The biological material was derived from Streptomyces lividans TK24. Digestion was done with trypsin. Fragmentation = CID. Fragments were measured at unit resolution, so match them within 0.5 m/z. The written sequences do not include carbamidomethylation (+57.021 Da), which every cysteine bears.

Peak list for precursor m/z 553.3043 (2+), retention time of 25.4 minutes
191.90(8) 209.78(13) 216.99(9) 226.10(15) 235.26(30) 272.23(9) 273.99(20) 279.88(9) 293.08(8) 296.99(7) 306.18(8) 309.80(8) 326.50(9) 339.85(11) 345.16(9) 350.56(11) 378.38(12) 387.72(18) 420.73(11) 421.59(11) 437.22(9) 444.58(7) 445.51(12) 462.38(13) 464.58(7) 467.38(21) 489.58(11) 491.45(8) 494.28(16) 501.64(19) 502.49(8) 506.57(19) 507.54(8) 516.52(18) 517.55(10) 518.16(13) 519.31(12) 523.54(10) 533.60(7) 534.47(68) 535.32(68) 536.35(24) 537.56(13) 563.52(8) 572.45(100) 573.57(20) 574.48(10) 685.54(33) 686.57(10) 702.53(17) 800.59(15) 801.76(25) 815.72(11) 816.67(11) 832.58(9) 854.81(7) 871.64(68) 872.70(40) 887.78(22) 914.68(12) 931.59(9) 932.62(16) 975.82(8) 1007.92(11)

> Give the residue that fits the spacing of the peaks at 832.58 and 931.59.
The spacing comes out at 99.01. That corresponds to valine (V), residue mass 99.07.

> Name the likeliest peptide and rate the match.
AYADIANLVR
ID confidence: confident, 99%
Alternatives: none in contention

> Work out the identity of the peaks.
572.45 is y5+; 534.47 is b5+; 871.64 is y8+; 872.70 is y8+ M+1; 685.54 is y6+; 235.26 is b2+; 573.57 is y5+ M+1; 702.53 is b7-NH3+; 800.59 is y7+; 914.68 is b9-NH3+; 686.57 is y6+ M+1; 931.59 is b9+; 832.58 is b8+; 306.18 is b3+

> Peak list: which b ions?
b2, b3, b5, b8 and b9.

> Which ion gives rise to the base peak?
m/z 572.45 is assigned as y5+, that is, the last 5 residues (ANLVR), charge 1+.

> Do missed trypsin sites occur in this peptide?
No.

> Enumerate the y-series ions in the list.
y5, y6, y7 and y8.